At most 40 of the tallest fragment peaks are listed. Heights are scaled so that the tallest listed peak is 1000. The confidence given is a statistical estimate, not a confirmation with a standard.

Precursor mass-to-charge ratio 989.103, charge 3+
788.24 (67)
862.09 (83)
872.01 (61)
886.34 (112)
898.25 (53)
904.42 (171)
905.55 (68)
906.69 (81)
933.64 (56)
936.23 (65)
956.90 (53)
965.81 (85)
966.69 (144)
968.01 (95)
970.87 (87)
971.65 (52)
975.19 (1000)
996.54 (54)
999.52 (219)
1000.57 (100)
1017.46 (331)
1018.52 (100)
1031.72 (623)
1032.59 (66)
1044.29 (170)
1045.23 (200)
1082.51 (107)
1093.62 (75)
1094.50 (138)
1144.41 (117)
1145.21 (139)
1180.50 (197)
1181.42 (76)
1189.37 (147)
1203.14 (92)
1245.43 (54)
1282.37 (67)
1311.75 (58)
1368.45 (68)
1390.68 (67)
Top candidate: DVTSWTDVLPEFGGDTYGSDNFMQQR, 90%
Modified residues: none
Molecular formula: C129H185N33O46S
Theoretical neutral mass: 2964.2872 Da
Intensity explained: 61%
Bond coverage: 9 of 25
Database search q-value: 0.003
Source protein: Outer membrane porin C (ompC, Q8XE41)
Precursor neutral mass: 2964.287 Da
Specificity: one end was not made by the enzyme
Order not shown by the fragments: D1-S4, T6-V8, P10-E11, G13-T16, S19-R26
Labelled peaks: y17^2 = 975.19, y18^2 = 1031.72, b9 = 1017.46, b9-H2O = 999.52, b8 = 904.42, y21^2 = 1189.37, b8-H2O = 886.34, y9 = 1082.51, b9 13C = 1018.52, b9-H2O 13C = 1000.57, b18^2 = 970.87, y15^2 = 862.09, b8 13C = 905.55, y22^2 = 1282.37, b12 = 1390.68, b17-H2O^2 = 933.64, y10 = 1245.43

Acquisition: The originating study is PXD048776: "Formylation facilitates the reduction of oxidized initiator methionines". Source species: Escherichia coli. Conditions of this sample: method: C18 nanoLC, Orbitrap Fusion Lumos, positive mode, DDA CID. The proteins had been digested by trypsin. The data were collected using CID fragmentation. Fragment tolerance: 0.5 m/z.